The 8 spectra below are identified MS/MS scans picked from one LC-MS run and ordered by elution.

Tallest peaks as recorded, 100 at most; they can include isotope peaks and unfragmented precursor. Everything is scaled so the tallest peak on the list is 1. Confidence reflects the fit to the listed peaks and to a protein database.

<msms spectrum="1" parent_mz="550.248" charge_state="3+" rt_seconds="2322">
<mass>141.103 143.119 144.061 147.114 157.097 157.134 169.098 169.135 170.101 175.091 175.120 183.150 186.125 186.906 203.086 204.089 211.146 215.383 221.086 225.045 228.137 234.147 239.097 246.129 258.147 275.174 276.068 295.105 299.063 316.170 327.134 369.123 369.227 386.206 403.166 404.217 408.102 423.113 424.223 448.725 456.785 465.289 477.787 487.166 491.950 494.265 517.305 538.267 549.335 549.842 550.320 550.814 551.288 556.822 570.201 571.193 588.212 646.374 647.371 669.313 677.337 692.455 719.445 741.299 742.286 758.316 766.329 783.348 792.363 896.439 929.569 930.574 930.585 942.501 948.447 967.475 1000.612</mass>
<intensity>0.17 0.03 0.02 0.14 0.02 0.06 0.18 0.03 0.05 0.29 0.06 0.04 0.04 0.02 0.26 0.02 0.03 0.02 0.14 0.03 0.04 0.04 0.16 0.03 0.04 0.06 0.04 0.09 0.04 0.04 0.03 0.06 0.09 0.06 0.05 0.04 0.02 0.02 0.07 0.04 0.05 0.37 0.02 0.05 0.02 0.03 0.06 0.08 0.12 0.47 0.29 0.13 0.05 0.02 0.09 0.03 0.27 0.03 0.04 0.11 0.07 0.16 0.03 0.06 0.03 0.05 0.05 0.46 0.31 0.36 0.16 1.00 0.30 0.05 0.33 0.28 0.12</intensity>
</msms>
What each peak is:
147.114 y1 +K
275.174 y2 +Q
404.217 y3 +E
517.305 y4 +I
677.337 y5 +C[+57.0215]
792.363 y6 +D
948.447 y8 +GV
487.166 b4
588.212 b5 +T
758.316 b7 +LG
258.147 y2-NH3
386.206 y3-H2O
570.201 b5-H2O
571.193 b5-NH3
741.299 b7-NH3
327.134 int. PDN
403.166 int. C[+57.0215]IE
Best candidate: C[+57.0215]PDNTLGVDC[+57.0215]IEQK (confident, 99%)
Share of listed intensity explained: 20%
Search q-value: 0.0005

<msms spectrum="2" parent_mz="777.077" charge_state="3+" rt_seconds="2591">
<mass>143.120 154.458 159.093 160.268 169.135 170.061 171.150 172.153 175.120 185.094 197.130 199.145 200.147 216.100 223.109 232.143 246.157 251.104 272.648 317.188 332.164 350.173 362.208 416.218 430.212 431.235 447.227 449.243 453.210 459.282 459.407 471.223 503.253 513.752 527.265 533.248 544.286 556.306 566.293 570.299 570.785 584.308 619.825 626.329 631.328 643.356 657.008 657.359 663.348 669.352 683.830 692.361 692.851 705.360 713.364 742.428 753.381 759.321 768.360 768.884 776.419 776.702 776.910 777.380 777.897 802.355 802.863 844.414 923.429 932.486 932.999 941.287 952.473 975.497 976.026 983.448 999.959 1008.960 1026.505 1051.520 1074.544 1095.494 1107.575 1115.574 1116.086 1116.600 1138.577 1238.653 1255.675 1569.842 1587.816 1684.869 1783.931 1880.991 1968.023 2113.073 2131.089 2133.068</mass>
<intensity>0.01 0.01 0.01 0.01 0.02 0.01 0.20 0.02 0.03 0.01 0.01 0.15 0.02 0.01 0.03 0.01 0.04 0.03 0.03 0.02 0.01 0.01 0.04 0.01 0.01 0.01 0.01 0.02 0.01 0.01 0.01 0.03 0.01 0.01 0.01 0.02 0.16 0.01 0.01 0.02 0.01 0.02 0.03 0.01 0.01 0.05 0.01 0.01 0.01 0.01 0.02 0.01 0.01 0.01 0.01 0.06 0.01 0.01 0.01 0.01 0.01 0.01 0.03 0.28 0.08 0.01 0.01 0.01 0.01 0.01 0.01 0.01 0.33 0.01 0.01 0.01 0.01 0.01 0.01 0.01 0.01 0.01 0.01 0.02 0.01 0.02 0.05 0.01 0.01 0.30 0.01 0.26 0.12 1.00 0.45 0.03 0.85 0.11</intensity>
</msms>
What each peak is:
175.120 y1 +R
447.227 y4 +GNT
544.286 y5 +P
272.648 y5 2+
643.356 y6 +V
742.428 y7 +V
1255.675 y12
1569.842 y15 +GTR
1684.869 y16 +D
1783.931 y17 +V
1880.991 y18 +P
1968.023 y19 +S
2131.089 y20 +Y
1115.574 y21 2+ +V
199.145 b2 +VV
362.208 b3 +Y
449.243 b4 +S
1587.816 b15
430.212 y4-NH3
527.265 y5-NH3
626.329 y6-NH3
1238.653 y12-NH3
619.825 y12-NH3 2+
932.486 y18-NH3 2+
975.497 y19-H2O 2+
2113.073 y20-H2O
431.235 b4-H2O
932.999 b18-H2O 2+
171.150 a2
169.135 int. PV-CO
185.094 int. SP
197.130 int. PV
216.100 int. NT
223.109 int. YS-CO
251.104 int. YS
332.164 int. VYS-H2O
350.173 int. VYS
172.153 a2 iso1
200.147 b2 iso1
Best candidate: VVYSPVDGTRPSESIVVPGNTR (confident, 99%)
Share of listed intensity explained: 74%
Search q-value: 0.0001

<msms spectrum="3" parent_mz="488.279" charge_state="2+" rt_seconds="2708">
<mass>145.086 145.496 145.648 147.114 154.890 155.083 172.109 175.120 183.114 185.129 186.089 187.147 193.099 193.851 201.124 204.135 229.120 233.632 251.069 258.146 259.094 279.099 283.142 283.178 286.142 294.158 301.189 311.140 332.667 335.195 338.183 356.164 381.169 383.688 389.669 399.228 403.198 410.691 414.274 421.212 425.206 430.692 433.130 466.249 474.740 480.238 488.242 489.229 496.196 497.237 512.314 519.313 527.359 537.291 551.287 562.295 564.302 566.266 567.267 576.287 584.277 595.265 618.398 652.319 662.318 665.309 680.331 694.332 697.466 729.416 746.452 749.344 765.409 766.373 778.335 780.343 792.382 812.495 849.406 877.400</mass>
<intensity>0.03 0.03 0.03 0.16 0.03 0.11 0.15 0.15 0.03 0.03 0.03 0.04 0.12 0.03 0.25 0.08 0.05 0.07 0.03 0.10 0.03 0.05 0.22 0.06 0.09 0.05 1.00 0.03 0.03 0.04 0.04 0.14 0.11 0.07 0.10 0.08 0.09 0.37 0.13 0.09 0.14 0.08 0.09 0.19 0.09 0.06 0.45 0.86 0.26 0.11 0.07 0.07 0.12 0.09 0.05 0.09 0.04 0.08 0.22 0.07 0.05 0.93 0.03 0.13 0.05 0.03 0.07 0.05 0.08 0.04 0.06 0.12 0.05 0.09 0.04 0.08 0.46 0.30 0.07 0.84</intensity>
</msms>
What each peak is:
147.114 y1 +K
204.135 y2 +G
301.189 y3 +P
414.274 y4 +L
527.359 y5 +I
697.466 y7 +GI
812.495 y8 +D
279.099 b2 +YD
562.295 b5 +GII
283.178 y3-H2O
286.142 int. DGI
399.228 int. DGII
Best candidate: YDGIILPGK (confident, 99%)
Share of listed intensity explained: 20%
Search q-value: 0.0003

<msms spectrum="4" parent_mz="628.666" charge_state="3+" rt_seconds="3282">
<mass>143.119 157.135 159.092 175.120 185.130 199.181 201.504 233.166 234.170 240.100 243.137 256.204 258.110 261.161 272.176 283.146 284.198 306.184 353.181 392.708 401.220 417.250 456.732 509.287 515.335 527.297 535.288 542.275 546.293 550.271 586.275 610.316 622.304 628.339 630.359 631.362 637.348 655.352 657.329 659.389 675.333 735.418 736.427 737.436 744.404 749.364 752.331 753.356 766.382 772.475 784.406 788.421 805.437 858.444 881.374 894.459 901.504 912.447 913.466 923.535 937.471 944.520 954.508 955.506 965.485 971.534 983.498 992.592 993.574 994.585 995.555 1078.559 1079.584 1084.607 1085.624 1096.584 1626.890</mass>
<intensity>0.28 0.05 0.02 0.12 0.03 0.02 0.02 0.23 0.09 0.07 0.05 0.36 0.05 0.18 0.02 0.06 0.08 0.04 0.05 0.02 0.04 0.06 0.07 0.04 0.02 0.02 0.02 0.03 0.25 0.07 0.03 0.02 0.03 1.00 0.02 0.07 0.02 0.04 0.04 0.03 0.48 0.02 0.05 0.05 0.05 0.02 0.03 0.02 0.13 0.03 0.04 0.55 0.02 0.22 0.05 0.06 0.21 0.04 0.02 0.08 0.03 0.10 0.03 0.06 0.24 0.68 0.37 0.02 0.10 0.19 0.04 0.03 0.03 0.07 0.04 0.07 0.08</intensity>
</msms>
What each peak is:
175.120 y1 +R
417.250 y3 +IE
546.293 y4 +E
675.333 y5 +E
788.421 y6 +L
901.504 y7 +L
1626.890 y13
258.110 b2 +EQ
527.297 b4 +LR
655.352 b5 +Q
784.406 b6 +E
392.708 b6 2+
912.447 b7 +Q
456.732 b7 2+
983.498 b8 +A
1096.584 b9 +L
657.329 y5-H2O
955.506 y8-NH3
805.437 y13-NH3 2+
240.100 b2-H2O
353.181 b3-H2O
509.287 b4-H2O
637.348 b5-H2O
766.382 b6-H2O
894.459 b7-H2O
965.485 b8-H2O
1078.559 b9-H2O
157.135 int. AL-CO
185.130 int. AL
243.137 int. LE
542.275 int. RQEQ
Best candidate: EQLRQEQALLEEIER (confident, 99%)
Share of listed intensity explained: 42%
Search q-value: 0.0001

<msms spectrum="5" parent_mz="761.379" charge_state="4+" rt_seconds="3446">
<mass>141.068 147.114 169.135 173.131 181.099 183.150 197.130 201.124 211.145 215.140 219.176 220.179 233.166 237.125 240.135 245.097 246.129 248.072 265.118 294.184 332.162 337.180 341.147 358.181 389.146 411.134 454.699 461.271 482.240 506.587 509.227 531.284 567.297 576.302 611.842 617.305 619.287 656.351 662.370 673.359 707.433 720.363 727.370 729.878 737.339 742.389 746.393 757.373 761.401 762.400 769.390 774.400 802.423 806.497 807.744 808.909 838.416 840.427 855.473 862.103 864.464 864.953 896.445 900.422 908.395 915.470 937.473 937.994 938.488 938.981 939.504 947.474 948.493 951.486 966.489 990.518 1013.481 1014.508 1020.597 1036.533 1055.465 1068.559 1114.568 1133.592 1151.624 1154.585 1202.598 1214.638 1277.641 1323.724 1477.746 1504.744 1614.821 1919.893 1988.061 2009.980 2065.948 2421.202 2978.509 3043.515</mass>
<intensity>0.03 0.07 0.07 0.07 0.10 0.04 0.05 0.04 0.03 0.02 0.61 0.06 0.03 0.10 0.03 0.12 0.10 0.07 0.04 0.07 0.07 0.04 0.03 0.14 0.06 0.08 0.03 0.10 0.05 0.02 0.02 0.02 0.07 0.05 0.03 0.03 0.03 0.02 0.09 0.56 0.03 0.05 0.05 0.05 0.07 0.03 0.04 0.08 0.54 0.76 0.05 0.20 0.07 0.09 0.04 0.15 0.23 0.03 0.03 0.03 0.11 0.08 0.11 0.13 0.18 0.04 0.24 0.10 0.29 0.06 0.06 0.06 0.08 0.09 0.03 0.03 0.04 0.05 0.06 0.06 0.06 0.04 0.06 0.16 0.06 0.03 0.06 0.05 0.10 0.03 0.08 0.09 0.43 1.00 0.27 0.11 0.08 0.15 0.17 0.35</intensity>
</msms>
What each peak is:
147.114 y1 +K
461.271 y4 +QSV
576.302 y5 +D
673.359 y6 +P
337.180 y6 2+
774.400 y7 +T
937.473 y8 +Y
1036.533 y9 +V
1133.592 y10 +P
567.297 y10 2+
1477.746 y13 +TDK
1614.821 y14 +H
864.464 y15 2+ +I
937.994 y16 2+ +F
1988.061 y17 +L
769.390 y20 3+ +NGF
2421.202 y21 +D
807.744 y21 3+
862.103 y22 3+ +Y
245.097 b2 +M[+15.9949]P
358.181 b3 +I
908.395 b8
1055.465 b9 +F
757.373 y7-NH3
1202.598 y21-NH3 2+
181.099 b2-CH4SO
294.184 b3-CH4SO
341.147 int. PDQ
482.240 int. HTDK
Best candidate: M[+15.9949]PITYDNGFLFIHTDKPVYTPDQSVK (confident, 99%)
Share of listed intensity explained: 33%
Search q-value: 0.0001

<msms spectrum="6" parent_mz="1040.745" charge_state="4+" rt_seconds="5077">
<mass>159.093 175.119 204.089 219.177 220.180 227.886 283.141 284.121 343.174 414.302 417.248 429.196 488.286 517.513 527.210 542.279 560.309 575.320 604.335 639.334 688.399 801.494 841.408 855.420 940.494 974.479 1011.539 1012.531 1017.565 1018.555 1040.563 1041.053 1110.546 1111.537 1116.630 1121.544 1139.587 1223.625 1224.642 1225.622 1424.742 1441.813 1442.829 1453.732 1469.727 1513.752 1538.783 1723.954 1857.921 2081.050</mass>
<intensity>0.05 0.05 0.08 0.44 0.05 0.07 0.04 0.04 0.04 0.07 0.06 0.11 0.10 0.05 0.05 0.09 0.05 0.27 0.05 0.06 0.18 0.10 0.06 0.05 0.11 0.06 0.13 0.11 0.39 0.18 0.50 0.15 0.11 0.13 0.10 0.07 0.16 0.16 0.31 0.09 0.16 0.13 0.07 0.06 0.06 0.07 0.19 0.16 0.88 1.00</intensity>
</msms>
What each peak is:
175.119 y1 +R
417.248 y3 +LE
488.286 y4 +A
575.320 y5 +S
688.399 y6 +L
801.494 y7 +I
1017.565 y9 +SE
1116.630 y10 +V
1857.921 y17
940.494 b8
1011.539 b9 +A
1139.587 b11 +GA
1469.727 b14 +MQA
283.141 int. GAPG
527.210 int. PGEQD
Best candidate: LDLLEEQVAGAMQAC[+57.0215]GQLC[+57.0215]SGAPGEQDSQVSEILSALER (fairly confident, 90%)
Share of listed intensity explained: 35%
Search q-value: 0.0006

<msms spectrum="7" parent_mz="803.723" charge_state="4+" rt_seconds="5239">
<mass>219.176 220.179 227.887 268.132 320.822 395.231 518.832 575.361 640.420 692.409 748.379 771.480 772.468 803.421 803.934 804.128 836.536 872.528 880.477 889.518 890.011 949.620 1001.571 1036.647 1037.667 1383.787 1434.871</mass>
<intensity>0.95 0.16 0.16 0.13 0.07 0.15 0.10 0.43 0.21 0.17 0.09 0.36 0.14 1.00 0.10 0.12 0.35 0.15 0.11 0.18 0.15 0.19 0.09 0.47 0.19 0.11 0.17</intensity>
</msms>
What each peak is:
575.361 y5
771.480 y7 +PV
872.528 y8 +T
1001.571 y9 +E
1383.787 y13
692.409 y13 2+
889.518 y17 2+
640.420 b6
836.536 b8 +PV
949.620 b9 +L
1036.647 b10 +S
518.832 b10 2+
1434.871 b14
395.231 int. LPSP
Best candidate: RLGSLLPVLSPTSLPSPLPATLETPVPAFLK (fairly confident, 90%)
Share of listed intensity explained: 48%
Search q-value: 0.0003

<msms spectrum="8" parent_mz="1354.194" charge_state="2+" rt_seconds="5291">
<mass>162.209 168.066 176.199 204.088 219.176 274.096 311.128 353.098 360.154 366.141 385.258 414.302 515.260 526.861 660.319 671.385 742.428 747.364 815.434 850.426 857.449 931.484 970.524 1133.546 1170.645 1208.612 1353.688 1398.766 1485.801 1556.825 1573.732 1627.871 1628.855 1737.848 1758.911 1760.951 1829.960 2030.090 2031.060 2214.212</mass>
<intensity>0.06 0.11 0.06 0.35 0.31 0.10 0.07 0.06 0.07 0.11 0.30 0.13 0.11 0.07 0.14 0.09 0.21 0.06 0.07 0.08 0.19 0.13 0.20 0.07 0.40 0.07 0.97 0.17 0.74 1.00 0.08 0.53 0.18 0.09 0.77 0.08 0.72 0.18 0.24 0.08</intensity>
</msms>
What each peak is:
385.258 y3 +PLR
671.385 y6 +QSA
742.428 y7 +A
857.449 y8 +D
970.524 y9 +L
1170.645 y11 +SL
1398.766 y13 +DI
1485.801 y14 +S
1556.825 y15 +A
1627.871 y16 +A
1758.911 y17 +M
1829.960 y18 +A
2030.090 y20 +SL
515.260 b5
1737.848 b17
660.319 b6-H2O
931.484 b9-H2O
1133.546 b11-H2O
Best candidate: VAGTWYSLAMAASDISLLDAQSAPLR (confident, 99%)
Share of listed intensity explained: 64%
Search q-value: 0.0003

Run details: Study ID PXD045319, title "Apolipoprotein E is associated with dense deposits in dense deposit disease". Sample source (organism): Homo sapiens. Sample conditions: material: laser-microdissected glomeruli (FFPE kidney biopsy); clinical group: dense deposit disease. Proteolytic enzyme: trypsin.